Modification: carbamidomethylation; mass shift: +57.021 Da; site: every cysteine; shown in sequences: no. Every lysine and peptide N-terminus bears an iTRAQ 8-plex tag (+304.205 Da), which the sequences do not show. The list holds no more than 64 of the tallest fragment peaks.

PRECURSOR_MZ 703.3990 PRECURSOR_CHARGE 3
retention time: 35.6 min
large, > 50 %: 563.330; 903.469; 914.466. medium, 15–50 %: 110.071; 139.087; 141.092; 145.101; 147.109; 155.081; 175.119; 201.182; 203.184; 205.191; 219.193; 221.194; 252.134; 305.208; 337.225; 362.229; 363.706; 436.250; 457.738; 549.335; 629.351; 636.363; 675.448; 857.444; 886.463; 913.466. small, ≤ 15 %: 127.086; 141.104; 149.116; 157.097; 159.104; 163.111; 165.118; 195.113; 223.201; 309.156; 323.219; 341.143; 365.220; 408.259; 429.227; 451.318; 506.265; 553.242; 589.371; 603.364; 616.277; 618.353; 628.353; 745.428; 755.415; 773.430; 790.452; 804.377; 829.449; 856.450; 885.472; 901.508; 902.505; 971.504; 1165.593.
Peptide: MLSHKPQDFQIR (0.99)
Elemental formula: C80[13C]14H154N26[15N]2O24S | Monoisotopic mass: 2107.1822 Da | Precursor mass error: -3.3 ppm | Share of listed intensity explained: 29% | Cleavages seen: 7 of 11
Annotated peaks: 110.071 imm H, 175.119 y1+, 341.143 internal PQD, 408.259 a1+, 436.250 b1+, 549.335 b2+, 563.330 y4+, 603.364 b5++, 618.353 b3-H2O+, 636.363 b3+, 745.428 a4+, 755.415 b4-H2O+, 773.430 b4+, 885.472 y7-H2O+, 903.469 y7+

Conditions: The biological source of the sample is Capra hircus. Conditions of this sample: strain: Anhui white goat; material: ovary; itraq mix: prepubertal and pubertal ovaries. Enzymatic digestion was performed using trypsin. Acquisition instrument: Q Exactive HF.